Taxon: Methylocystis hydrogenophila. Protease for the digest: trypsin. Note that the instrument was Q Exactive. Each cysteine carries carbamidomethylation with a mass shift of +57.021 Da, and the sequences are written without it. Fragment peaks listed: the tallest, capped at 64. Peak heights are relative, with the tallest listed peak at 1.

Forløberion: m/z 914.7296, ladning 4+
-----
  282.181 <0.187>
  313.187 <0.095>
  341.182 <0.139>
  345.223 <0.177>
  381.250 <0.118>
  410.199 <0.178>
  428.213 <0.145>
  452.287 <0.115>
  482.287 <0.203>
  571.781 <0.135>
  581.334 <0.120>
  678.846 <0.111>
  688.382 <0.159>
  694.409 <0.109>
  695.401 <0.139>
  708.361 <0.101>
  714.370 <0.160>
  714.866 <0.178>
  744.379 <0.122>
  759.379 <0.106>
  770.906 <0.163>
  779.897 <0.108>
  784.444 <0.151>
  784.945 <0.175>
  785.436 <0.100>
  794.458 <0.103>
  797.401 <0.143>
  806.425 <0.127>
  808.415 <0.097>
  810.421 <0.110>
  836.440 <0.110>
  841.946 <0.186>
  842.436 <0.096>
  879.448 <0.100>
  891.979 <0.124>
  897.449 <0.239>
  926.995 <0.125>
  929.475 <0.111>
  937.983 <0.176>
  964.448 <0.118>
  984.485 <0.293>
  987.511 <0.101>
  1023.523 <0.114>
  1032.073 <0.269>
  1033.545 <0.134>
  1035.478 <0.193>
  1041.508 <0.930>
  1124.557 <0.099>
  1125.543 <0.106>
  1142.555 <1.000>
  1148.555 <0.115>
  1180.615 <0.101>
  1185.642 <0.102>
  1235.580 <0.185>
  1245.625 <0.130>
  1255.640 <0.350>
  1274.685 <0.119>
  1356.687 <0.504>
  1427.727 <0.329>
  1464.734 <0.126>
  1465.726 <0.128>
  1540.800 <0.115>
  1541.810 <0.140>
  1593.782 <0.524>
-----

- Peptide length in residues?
  Residue count: 36.

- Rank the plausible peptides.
    TGSLSIASLREEGYEPLAVAALATLTGSSDNVHAVR 99%

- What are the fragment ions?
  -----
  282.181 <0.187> int. PLA
  313.187 <0.095> int. AVAA
  341.182 <0.139> b4-H2O+
  345.223 <0.177> y3+
  381.250 <0.118> int. PLAV
  410.199 <0.178> ?
  428.213 <0.145> b5-H2O+
  452.287 <0.115> int. PLAVA
  482.287 <0.203> y4+
  571.781 <0.135> y11++
  581.334 <0.120> ?
  678.846 <0.111> y13++
  688.382 <0.159> y21+++
  694.409 <0.109> ?
  695.401 <0.139> y6+
  708.361 <0.101> ?
  714.370 <0.160> y14++
  714.866 <0.178> y14++ iso1
  744.379 <0.122> ?
  759.379 <0.106> ?
  770.906 <0.163> y15++
  779.897 <0.108> ?
  784.444 <0.151> ?
  784.945 <0.175> ?
  785.436 <0.100> ?
  794.458 <0.103> ?
  797.401 <0.143> b15++
  806.425 <0.127> y16++
  808.415 <0.097> ?
  810.421 <0.110> y7+
  836.440 <0.110> ?
  841.946 <0.186> y17++
  842.436 <0.096> ?
  879.448 <0.100> y8-H2O+
  891.979 <0.124> ?
  897.449 <0.239> y8+
  926.995 <0.125> y19++
  929.475 <0.111> b18-NH3++
  937.983 <0.176> b18++
  964.448 <0.118> ?
  984.485 <0.293> y9+
  987.511 <0.101> b19++
  1023.523 <0.114> ?
  1032.073 <0.269> y21++
  1033.545 <0.134> ?
  1035.478 <0.193> ?
  1041.508 <0.930> y10+
  1124.557 <0.099> y11-H2O+
  1125.543 <0.106> y11-NH3+
  1142.555 <1.000> y11+
  1148.555 <0.115> ?
  1180.615 <0.101> ?
  1185.642 <0.102> ?
  1235.580 <0.185> ?
  1245.625 <0.130> ?
  1255.640 <0.350> y12+
  1274.685 <0.119> ?
  1356.687 <0.504> y13+
  1427.727 <0.329> y14+
  1464.734 <0.126> b14+
  1465.726 <0.128> b14+ iso1
  1540.800 <0.115> y15+
  1541.810 <0.140> y15+ iso1
  1593.782 <0.524> b15+
-----